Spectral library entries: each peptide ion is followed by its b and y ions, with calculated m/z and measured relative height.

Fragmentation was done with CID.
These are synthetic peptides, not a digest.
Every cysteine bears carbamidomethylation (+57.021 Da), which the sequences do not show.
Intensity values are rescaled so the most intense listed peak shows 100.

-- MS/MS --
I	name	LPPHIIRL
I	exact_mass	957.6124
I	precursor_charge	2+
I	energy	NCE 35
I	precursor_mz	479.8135
211.1441,14 b2
288.2030,3 y2
308.1969,2 b3
326.2187,8 y5(2+)
374.7451,45 y6(2+)
401.2871,9 y3
414.2661,33 b7(2+)
423.2714,100 y7(2+)
445.2558,3 b4
514.3712,6 y4
558.3398,4 b5
651.4301,5 y5
671.4239,2 b6
748.4828,63 y6
827.5250,4 b7
845.5356,2 y7

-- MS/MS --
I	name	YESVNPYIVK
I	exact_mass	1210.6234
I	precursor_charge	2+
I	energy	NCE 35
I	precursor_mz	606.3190
246.1812,3 y2
293.1132,28 b2
359.2653,2 y3
380.1452,6 b3
479.2137,3 b4
593.2566,6 b5
619.3813,21 y5
733.4243,35 y6
832.4927,12 y7
853.3727,1 b7
919.5247,100 y8
966.4567,3 b8
1048.5674,5 y9
1065.5251,3 b9

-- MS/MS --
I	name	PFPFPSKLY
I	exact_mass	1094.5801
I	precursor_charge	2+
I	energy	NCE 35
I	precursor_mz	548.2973
182.0812,6 y1
245.1284,40 b2
295.1652,4 y2
342.1812,1 b3
401.2183,1 b7(2+)
423.2602,2 y3
426.2367,48 y7(2+)
457.7604,16 b8(2+)
489.2496,7 b4
499.7709,8 y8(2+)
607.3450,19 y5
673.3344,4 b6
754.4134,4 y6
801.4294,6 b7
851.4662,100 y7
914.5134,10 b8

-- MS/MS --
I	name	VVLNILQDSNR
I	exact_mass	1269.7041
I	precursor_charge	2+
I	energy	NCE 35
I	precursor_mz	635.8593
199.1441,6 b2
289.1619,5 y2
312.2282,6 b3
376.1939,11 y3
423.2274,3 y7(2+)
426.2711,14 b4
480.2489,1 y8(2+)
491.2209,33 y4
536.7909,56 y9(2+)
539.3552,39 b5
586.3251,3 y10(2+)
619.2794,52 y5
652.4392,13 b6
732.3635,100 y6
780.4978,15 b7
845.4476,20 y7
895.5247,9 b8
959.4905,33 y8
982.5568,4 b9
1072.5746,30 y9
1096.5997,3 b10

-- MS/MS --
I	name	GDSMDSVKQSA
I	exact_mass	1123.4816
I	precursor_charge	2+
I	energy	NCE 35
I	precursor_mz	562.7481
177.0870,6 y2
260.0877,3 b3
305.1456,7 y3
391.1282,8 b4
410.6789,6 b8(2+)
433.2405,75 y4
474.7082,29 b9(2+)
506.1552,22 b5
518.2242,100 b10(2+)
532.3090,29 y5
534.2373,10 y10(2+)
593.1872,6 b6
619.3409,10 y6
692.2556,43 b7
734.3679,10 y7
820.3505,18 b8
865.4084,1 y8
948.4091,19 b9
1035.4412,1 b10

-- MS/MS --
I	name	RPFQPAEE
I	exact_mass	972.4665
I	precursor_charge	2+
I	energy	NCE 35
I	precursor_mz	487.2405
148.0604,12 y1
254.1611,24 b2
277.1030,11 y2
313.6741,11 b5(2+)
348.1401,2 y3
349.1927,8 b6(2+)
401.2296,8 b3
413.7140,93 b7(2+)
445.1929,92 y4
529.2881,100 b4
573.2515,22 y5
626.3409,1 b5
697.3780,56 b6
720.3199,8 y6
826.4206,61 b7

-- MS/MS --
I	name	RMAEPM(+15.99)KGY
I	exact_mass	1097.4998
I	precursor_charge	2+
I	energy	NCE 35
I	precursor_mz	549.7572
182.0812,6 y1
239.1026,14 y2
288.1489,2 b2
293.1443,5 b5(2+)
359.1860,14 b3
366.6620,5 b6(2+)
367.1976,24 y3
430.7095,13 b7(2+)
459.2202,62 b8(2+)
471.7066,9 y8(2+)
488.2286,100 b4
514.2330,2 y4
585.2814,6 b5
611.2858,40 y5
732.3168,92 b6
740.3284,1 y6
860.4117,21 b7
917.4332,2 b8
942.4059,2 y8

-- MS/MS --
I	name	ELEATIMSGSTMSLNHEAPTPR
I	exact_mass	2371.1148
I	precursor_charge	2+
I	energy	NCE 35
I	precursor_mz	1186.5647
443.2137,2 b4
470.2722,32 y4
541.3093,59 y5
544.2613,5 b5
657.3454,8 b6
670.3519,27 y6
677.3326,3 y12(2+)
749.3594,2 y14(2+)
788.3859,3 b7
792.8754,10 y15(2+)
807.4108,42 y7
858.3956,23 y16(2+)
875.4179,2 b8
914.9377,17 y17(2+)
921.4537,56 y8
932.4393,4 b9
965.4615,20 y18(2+)
1000.9800,41 y19(2+)
1019.4714,2 b10
1034.5377,28 y9
1065.5013,21 y20(2+)
1120.5190,3 b11
1121.5698,85 y10
1251.5596,2 b12
1252.6102,39 y11
1338.5916,2 b13
1353.6580,41 y12
1440.6899,33 y13
1451.6757,1 b14
1497.7114,72 y14
1565.7186,2 b15
1584.7435,100 y15
1702.7775,14 b16
1715.7839,92 y16
1828.8680,16 y17
1831.8201,36 b17
1902.8572,33 b18
1929.9156,7 y18

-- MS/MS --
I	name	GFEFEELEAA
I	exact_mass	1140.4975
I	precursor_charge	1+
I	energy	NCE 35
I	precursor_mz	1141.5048
610.2507,1 b5
739.2933,5 b6
852.3774,17 b7
981.4200,49 b8
1052.4572,100 b9

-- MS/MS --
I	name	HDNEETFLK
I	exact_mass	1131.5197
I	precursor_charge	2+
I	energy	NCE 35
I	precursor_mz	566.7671
248.5930,3 b4(2+)
253.0931,47 b2
260.1969,13 y2
363.6381,13 b6(2+)
367.1360,13 b3
383.7027,7 y6(2+)
407.2653,17 y3
437.1723,10 b7(2+)
493.7143,10 b8(2+)
496.1786,30 b4
508.3130,63 y4
625.2213,47 b5
637.3555,33 y5
726.2689,40 b6
766.3981,27 y6
873.3373,57 b7
880.4411,97 y7
986.4214,67 b8
995.4680,100 y8

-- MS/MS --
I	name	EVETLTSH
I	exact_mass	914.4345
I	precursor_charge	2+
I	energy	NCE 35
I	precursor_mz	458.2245
156.0768,9 y1
229.1183,6 b2
243.1088,28 y2
344.1565,100 y3
358.1609,6 b3
393.7032,7 y7(2+)
558.2882,29 y5
572.2926,2 b5
673.3403,5 b6
687.3308,20 y6
760.3723,11 b7

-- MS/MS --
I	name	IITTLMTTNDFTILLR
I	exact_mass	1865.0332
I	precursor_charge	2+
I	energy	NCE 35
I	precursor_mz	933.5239
288.2030,7 y2
328.2231,4 b3
401.2871,57 y3
429.2708,11 b4
496.2822,2 y8(2+)
514.3712,32 y4
542.3548,26 b5
597.3299,2 y10(2+)
615.4188,25 y5
662.8501,2 y11(2+)
673.3953,16 b6
719.3922,3 y12(2+)
762.4872,17 y6
769.9160,8 y13(2+)
774.4430,9 b7
820.4398,22 y14(2+)
875.4907,6 b8
876.9819,3 y15(2+)
877.5142,23 y7
989.5336,5 b9
991.5571,62 y8
1092.6047,63 y9
1104.5605,9 b10
1193.6525,97 y10
1251.6289,10 b11
1324.6930,100 y11
1352.6766,10 b12
1437.7770,9 y12
1465.7607,17 b13
1538.8247,5 y13
1578.8447,5 b14
1639.8723,3 y14
1691.9288,5 b15

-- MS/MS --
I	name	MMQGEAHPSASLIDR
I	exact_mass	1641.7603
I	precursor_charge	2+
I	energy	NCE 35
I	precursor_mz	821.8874
391.1468,1 b3
403.2299,1 y3
516.3140,2 y4
533.7856,2 y10(2+)
577.2109,2 b5
603.3461,5 y5
626.8177,5 y12(2+)
648.2480,3 b6
674.3832,3 y6
690.8469,5 y13(2+)
756.3672,4 y14(2+)
761.4152,5 y7
785.3069,45 b7
858.4680,100 y8
882.3597,1 b8
969.3917,1 b9
995.5269,31 y9
1040.4288,3 b10
1066.5640,19 y10
1127.4608,1 b11
1195.6066,3 y11
1240.5449,2 b12
1252.6281,9 y12
1353.6290,3 b13
1380.6866,2 y13
1468.6559,9 b14

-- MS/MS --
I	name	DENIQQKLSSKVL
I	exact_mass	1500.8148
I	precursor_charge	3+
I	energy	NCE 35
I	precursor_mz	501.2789
231.1703,2 y2
245.0768,20 b2
323.7103,2 y6(2+)
359.2653,10 y3
387.7578,12 y7(2+)
428.7116,9 b7(2+)
446.2973,14 y4
451.7871,16 y8(2+)
472.2038,16 b4
485.2536,20 b8(2+)
515.8164,21 y9(2+)
528.7697,13 b9(2+)
533.3293,47 y5
572.3585,17 y10(2+)
600.2624,3 b5
629.3799,100 y11(2+)
636.3331,5 b11(2+)
646.4134,9 y6
685.8674,37 b12(2+)
693.9012,2 y12(2+)
728.3210,4 b6
774.5084,2 y7
856.4159,6 b7